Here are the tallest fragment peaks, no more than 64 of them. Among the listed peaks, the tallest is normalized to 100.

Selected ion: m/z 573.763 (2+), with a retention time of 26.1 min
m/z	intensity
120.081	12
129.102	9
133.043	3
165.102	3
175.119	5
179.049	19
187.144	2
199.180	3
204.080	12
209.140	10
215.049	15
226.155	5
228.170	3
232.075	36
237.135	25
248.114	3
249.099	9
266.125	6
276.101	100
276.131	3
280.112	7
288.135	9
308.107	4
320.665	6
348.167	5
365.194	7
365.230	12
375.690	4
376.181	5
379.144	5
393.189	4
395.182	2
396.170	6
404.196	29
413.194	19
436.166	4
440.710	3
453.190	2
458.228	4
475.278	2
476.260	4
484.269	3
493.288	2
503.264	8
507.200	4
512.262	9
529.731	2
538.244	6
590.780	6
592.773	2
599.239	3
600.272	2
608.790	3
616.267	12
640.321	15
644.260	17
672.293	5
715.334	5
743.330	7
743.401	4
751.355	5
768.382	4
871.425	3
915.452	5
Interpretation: AC[+57.0215]FQHVKPC[+57.0215]
ID confidence: 99%
Mods: carbamidomethylation on C2 and carbamidomethylation on C9 | Elemental formula: C49H75N15O13S2 | Calculated mass: 1145.5110 Da | Cleavages seen: 8 of 8 | From protein: Transportin-1 (TNPO1, Q92973) | Protein positions: 705-713 | Observed mass: 1145.511 Da | Order not shown by the fragments: none
Fragment annotation:
120.081	immonium F
133.043	immonium C(cam)
179.049	y1
204.080	a2
209.140	int. HV-CO
226.155	int. KP
228.170	int. VK
232.075	b2
237.135	int. HV
266.125	int. QH
276.101	y2
280.112	int. C[+57.0215]F-CO
308.107	int. C[+57.0215]F
320.665	y5^2
365.194	int. QHV
365.230	int. HVK
376.181	y6-NH3^2
379.144	b3
404.196	y3
413.194	int. FQH
436.166	int. C[+57.0215]FQ
458.228	y7^2
493.288	int. QHVK
503.264	y4
507.200	b4
512.262	int. FQHV
529.731	y8-NH3^2
538.244	y8^2
616.267	a5
640.321	y5
644.260	b5
715.334	a6
743.330	b6
751.355	y6-NH3
768.382	y6
871.425	b7
915.452	y7

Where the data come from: The sample derives from Homo sapiens. Recorded for this sample: clinical group: histologically normal; time: fetal; material: heart; extract: basic reversed-phase peptide fractionation; method: basic reversed-phase fractionation, LTQ Orbitrap Elite; fraction: 22. Fragmented using HCD.